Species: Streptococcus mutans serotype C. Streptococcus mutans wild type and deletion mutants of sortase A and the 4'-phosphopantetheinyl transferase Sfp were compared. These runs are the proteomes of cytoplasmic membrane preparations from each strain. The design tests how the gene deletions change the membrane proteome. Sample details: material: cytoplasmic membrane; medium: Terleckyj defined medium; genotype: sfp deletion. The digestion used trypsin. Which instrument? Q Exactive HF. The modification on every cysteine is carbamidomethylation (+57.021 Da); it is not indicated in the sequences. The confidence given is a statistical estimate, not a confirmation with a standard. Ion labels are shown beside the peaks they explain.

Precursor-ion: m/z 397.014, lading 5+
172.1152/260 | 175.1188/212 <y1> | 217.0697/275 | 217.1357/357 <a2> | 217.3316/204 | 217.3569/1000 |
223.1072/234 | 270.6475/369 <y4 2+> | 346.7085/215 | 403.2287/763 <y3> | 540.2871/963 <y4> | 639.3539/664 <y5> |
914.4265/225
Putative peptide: MIASYHRPTTALVHLDR, probable
Modifications: none
Calculated monoisotopic mass: 1980.0363 Da
Bonds covered: 4 of 16
Protein match: Alanine racemase (alr, Q8DSF4)
Position in protein: 1-17
Taxon: Streptococcus mutans
Precursor neutral mass: 1980.034 Da